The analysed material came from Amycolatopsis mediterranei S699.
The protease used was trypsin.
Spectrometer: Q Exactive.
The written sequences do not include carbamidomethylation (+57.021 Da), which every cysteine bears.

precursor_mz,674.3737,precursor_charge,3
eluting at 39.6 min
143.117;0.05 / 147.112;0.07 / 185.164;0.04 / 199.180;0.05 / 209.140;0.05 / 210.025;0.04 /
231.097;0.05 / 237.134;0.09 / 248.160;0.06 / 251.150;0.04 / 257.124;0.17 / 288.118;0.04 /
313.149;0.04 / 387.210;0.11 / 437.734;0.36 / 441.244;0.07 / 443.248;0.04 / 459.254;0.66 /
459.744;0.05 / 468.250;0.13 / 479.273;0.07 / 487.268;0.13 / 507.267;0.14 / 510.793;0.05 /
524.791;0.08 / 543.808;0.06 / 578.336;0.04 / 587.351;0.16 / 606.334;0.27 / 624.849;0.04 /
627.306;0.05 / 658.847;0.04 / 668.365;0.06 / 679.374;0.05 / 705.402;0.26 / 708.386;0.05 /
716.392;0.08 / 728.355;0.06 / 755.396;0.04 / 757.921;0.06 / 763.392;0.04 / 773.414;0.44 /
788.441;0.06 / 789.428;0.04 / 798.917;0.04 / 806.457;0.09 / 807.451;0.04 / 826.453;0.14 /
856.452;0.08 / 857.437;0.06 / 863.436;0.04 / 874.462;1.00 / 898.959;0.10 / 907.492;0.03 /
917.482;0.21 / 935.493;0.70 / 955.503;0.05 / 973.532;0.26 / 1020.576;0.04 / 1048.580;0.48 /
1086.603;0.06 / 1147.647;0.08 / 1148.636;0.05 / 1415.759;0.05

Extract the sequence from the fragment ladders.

Taking the precursor at m/z 674.3737 with its charge of 3+, we get a neutral mass of 2020.099 Da.

The y series is read from the C-terminus and starts from water plus a proton (19.018):
y1 147.112: +128.094 = K
y2 248.160: +101.048 = T
y4 459.254: +211.094 = a gap, perhaps N + P
y5 587.351: +128.097 = K
y6 716.392: +129.041 = E
y7 773.414: +57.022 = G
y8 874.462: +101.048 = T
y9 973.532: +99.070 = V
y10 1086.603: +113.071 = L/I
y(n) 1415.759: +329.156 = a gap of unknown composition
MH+ exceeds the last y ion by 605.35, corresponding to a gap of unknown composition

The b ladder begins at 1.007 (a proton) and is read from the N-terminus:
b(n) 257.124: +256.117 = perhaps Q + Q
b(n) 507.267: +250.143 = a gap, perhaps H + L/I
b(n) 606.334: +99.067 = V
b(n) 705.402: +99.068 = V
b(n) 806.457: +101.055 = T
b(n) 935.493: +129.036 = E
b(n) 1048.580: +113.087 = L/I
b(n) 1147.647: +99.067 = V

The steps fix [gap 256.117][gap 250.143]VVTELVTGEK[gap 211.094]TK, where a mass stands for residues that they leave open. Any L could be I.

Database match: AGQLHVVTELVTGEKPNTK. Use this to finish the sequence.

- AGQ: calculated 256.117, observed 256.117
- LH: calculated 250.143, observed 250.143
- PN: calculated 211.096, observed 211.094
Calculated mass 2020.095 Da; observed 2020.099 Da.

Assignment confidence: very high
Fragment assignments: y1 at 147.112, y2 at 248.160, y4 at 459.254, y5 at 587.351, y6 at 716.392, y7 at 773.414, y7²⁺ at 387.210, y8 at 874.462, y8²⁺ at 437.734, y9 at 973.532, y9²⁺ at 487.268, y10 at 1086.603, y10²⁺ at 543.808, y12²⁺ at 658.847, y13 at 1415.759, y13²⁺ at 708.386, y14²⁺ at 757.921, y15²⁺ at 826.453, b3 at 257.124, b5 at 507.267, b6 at 606.334, b7 at 705.402, b8 at 806.457, b9 at 935.493, b9²⁺ at 468.250, b10 at 1048.580, b10²⁺ at 524.791, b11 at 1147.647, b12²⁺ at 624.849, y4-H2O at 441.244, y7-H2O at 755.396, y8-H2O at 856.452, y8-NH3 at 857.437, b8-H2O at 788.441, b8-NH3 at 789.428, b9-H2O at 917.482, a5 at 479.273, a6 at 578.336, a9 at 907.492, a10 at 1020.576, p-H2O³⁺ at 668.365, internal HV-CO at 209.140, internal TE at 231.097, internal HV at 237.134, internal LH at 251.150, internal TGE at 288.118, internal PNT at 313.149, internal VTEL at 443.248